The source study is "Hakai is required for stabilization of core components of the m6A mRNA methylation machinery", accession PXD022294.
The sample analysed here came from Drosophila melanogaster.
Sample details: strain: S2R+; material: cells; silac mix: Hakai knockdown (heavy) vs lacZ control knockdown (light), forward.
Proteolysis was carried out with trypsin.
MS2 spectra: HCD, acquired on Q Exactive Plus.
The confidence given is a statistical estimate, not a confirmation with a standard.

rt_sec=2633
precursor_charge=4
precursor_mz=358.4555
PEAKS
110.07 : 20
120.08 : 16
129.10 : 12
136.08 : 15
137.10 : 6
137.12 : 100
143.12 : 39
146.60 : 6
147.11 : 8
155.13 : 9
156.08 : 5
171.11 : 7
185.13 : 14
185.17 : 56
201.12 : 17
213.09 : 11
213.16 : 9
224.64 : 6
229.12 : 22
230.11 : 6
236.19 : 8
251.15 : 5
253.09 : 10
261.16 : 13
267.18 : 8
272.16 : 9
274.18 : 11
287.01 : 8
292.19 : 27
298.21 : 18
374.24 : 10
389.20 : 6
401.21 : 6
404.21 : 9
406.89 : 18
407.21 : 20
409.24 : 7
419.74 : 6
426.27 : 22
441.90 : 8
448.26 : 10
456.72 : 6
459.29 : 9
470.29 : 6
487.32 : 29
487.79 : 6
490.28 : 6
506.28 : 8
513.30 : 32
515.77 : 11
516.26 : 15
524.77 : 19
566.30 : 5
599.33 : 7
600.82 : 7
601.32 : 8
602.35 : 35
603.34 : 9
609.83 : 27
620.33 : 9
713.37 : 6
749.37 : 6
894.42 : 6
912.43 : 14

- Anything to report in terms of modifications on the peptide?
  Yes. Modification entry: a heavy SILAC label on K5 and a heavy SILAC label on K12.

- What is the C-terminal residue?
  The residue is lysine (K).

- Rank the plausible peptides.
  LVGLK[Label:13C(6)15N(2)]YENVDHK[Label:13C(6)15N(2)]
How sure: firm

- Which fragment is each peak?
  - 155.13: y1
- 292.19: y2
- 146.60: y2^2+
- 407.21: y3
- 506.28: y4
- 620.33: y5
- 749.37: y6
- 912.43: y7
- 456.72: y7^2+
- 524.77: y8^2+
- 609.83: y10^2+
- 406.89: y10^3+
- 213.16: b2
- 137.12: y1-18
- 274.18: y2-18
- 389.20: y3-18
- 894.42: y7-18
- 515.77: y8-18^2+
- 516.26: y8-17^2+
- 600.82: y10-18^2+
- 601.32: y10-17^2+
- 185.17: a2
- 470.29: int GLK[Label:13C(6)15N(2)]Y
- 110.07: imm(H)
- 136.08: imm(Y)

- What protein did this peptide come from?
  Failed axon connections (fax, Q95RI5), residues 133 to 144.